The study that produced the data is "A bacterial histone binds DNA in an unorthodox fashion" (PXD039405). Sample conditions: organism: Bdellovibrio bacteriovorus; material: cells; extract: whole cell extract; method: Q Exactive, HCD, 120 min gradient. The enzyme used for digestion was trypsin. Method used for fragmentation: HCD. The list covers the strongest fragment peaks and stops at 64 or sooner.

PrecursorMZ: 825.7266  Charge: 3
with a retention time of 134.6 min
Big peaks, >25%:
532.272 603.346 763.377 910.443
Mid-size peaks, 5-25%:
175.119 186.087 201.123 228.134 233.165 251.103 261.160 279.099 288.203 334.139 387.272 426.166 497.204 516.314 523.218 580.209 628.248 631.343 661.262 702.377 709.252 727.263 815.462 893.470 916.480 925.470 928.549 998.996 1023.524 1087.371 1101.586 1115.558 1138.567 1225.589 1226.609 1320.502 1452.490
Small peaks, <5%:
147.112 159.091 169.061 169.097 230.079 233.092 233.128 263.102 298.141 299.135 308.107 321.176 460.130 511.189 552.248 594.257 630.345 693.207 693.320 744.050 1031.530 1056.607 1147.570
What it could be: {"TM(ox)DFSEPYFDAVQLIAVPNSSK": "very high"}
Theoretical neutral mass: 2474.1675 Da; Bonds covered: 11 of 21; Residues the ladder does not order: T1-F4, S5-E6, P7-A11, P18-N19
Fragment matches: [(147.11, "y1+"), (299.14, "int(PNS)"), (321.18, "y3+"), (334.14, "int(FDA)"), (426.17, "int(YFD)"), (497.20, "int(YFDA)"), (511.19, "b4+"), (523.22, "int(PYFD)"), (532.27, "y5+"), (580.21, "b5-H2O+"), (594.26, "int(PYFDA)"), (631.34, "y6+"), (693.32, "int(PYFDAV)"), (702.38, "y7+"), (709.25, "b6-H2O+"), (727.26, "b6+"), (815.46, "y8+"), (928.55, "y9+"), (1056.61, "y10+"), (1320.50, "b11+")]